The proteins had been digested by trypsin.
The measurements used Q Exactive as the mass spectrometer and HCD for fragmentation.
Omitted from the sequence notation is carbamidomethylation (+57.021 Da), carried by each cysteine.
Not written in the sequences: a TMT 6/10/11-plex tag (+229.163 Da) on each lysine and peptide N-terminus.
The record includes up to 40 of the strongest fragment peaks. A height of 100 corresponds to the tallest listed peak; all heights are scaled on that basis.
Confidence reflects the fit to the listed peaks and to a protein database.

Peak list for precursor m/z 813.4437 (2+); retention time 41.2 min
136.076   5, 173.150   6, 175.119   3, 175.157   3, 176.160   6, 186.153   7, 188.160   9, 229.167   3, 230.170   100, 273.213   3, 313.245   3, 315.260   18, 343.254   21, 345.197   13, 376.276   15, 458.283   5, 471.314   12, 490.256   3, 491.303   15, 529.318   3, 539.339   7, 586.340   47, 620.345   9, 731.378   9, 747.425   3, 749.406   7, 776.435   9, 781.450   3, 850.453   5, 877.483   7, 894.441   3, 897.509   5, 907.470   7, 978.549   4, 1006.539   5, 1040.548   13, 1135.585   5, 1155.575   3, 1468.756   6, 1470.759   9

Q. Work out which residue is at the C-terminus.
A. Aspartate, symbol D.

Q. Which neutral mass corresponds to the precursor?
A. 1624.873 Da, the result of (m/z minus 1.00728) times 2.

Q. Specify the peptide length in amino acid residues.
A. It contains 10 residues.

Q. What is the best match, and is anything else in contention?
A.
#1 LQDYTGVEKD, 0.99

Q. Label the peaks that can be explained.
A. imm Y = 136.076; whole tag = 230.170; a1 = 315.260; b1 = 343.254; b2 = 471.314; y2 = 491.303; b3 = 586.340; y3 = 620.345; b4 = 749.406; y5 = 776.435; b5 = 850.453; y6 = 877.483; b6 = 907.470; a7 = 978.549; b7 = 1006.539; y7 = 1040.548; b8 = 1135.585; y8 = 1155.575

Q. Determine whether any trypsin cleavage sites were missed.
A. 1 in total, after K9.

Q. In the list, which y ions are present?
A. y2, y3, y5, y6, y7 and y8.

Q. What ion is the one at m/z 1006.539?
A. You are looking at b7 at m/z 1006.539, which corresponds to the first 7 residues (LQDYTGV), charge 1+.